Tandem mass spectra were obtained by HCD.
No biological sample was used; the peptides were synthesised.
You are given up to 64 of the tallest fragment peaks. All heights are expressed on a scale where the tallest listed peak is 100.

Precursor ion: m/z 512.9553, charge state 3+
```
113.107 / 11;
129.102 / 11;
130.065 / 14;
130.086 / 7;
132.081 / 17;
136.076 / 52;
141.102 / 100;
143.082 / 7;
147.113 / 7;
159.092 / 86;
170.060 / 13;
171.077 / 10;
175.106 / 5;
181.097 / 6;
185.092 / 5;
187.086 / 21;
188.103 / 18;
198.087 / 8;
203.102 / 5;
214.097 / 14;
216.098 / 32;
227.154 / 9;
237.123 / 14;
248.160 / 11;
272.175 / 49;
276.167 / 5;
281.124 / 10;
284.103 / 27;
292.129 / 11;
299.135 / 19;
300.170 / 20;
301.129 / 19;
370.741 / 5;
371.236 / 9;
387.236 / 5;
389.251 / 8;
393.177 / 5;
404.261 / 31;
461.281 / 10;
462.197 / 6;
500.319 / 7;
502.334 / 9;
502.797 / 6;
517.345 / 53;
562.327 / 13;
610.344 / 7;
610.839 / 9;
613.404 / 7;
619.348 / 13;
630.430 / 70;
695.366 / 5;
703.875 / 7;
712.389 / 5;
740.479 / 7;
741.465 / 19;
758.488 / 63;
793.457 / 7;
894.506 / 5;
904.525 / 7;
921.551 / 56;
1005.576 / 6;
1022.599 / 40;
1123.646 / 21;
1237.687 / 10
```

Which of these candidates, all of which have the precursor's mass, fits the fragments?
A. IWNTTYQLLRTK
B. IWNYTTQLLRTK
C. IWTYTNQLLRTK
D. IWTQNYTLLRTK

Answer: A, IWNTTYQLLRTK.

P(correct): 99%
Labelled peaks:
129.102	y_1-H2O
130.086	y_1-NH3
136.076	immonium Y
147.113	y_1
159.092	immonium W
175.106	int(TT-CO)
185.092	int(TT-H2O)
188.103	int(NT-CO)
198.087	int(NT-H2O)
203.102	int(TT)
216.098	int(NT)
248.160	y_2
272.175	a_2
292.129	int(YQ)
300.170	b_2
301.129	int(WN)
370.741	y_6-H2O 2+
371.236	y_6-NH3 2+
387.236	y_3-NH3
393.177	int(TYQ)
404.261	y_3
461.281	y_7 2+
500.319	y_4-NH3
502.797	y_8-H2O 2+
517.345	y_4
562.327	y_9 2+
610.344	y_10-H2O 2+
610.839	y_10-NH3 2+
613.404	y_5-NH3
619.348	y_10 2+
630.430	y_5
703.875	y_11-NH3 2+
712.389	y_11 2+
740.479	y_6-H2O
741.465	y_6-NH3
758.488	y_6
904.525	y_7-NH3
921.551	y_7
1005.576	y_8-NH3
1022.599	y_8
1123.646	y_9
1237.687	y_10